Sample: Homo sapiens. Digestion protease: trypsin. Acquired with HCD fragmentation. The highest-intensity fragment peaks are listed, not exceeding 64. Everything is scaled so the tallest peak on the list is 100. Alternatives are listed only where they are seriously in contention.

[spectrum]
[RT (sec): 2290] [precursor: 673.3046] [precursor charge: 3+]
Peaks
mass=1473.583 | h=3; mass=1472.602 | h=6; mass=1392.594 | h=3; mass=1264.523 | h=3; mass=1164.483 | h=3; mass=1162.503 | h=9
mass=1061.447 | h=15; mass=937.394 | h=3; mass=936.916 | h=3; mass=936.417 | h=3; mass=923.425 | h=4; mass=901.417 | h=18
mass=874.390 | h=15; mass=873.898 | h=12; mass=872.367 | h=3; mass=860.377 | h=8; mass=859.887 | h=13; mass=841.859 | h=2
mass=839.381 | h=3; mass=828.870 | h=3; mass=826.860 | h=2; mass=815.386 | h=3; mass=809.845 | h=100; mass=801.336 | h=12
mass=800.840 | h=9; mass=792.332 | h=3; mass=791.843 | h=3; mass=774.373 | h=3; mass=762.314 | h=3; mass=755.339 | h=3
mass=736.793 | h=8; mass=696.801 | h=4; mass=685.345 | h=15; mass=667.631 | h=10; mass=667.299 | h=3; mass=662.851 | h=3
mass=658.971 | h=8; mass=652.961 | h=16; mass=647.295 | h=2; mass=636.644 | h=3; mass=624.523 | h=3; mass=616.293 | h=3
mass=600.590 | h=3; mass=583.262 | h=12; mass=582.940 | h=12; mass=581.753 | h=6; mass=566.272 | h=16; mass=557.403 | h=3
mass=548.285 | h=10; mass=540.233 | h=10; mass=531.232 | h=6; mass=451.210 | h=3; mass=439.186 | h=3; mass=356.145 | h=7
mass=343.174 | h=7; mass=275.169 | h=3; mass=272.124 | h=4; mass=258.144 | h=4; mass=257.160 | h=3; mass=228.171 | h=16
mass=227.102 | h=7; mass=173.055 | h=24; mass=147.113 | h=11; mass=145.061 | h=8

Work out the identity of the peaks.
809.845: y13(2+), 173.055: b1, 901.417: y7, 228.171: int(VK), 685.345: y5, 1061.447: y8, 801.336: y13-NH3(2+), 873.898: y14(2+), 147.113: y1, 540.233: y13(3+), 548.285: y4, 667.631: precursor-NH3(3+), 800.840: y13-H2O(2+), 1162.503: y9, 145.061: a1, 227.102: int(PE), 343.174: y5(2+), 356.145: int(PEE), 531.232: y8(2+), 581.753: y9(2+), 272.124: b2, 258.144: y2-NH3, 923.425: y15(2+), 696.801: y11(2+), 667.299: precursor-H2O(3+), 257.160: y2-H2O, 1392.594: y11, 275.169: y2, 451.210: y7(2+), 839.381: b7-NH3, 872.367: b14(2+)

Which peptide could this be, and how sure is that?
[Carbamyl]-EVKPEETTC[Carbamidomethyl]SEHC[Carbamidomethyl]LQK (0.99)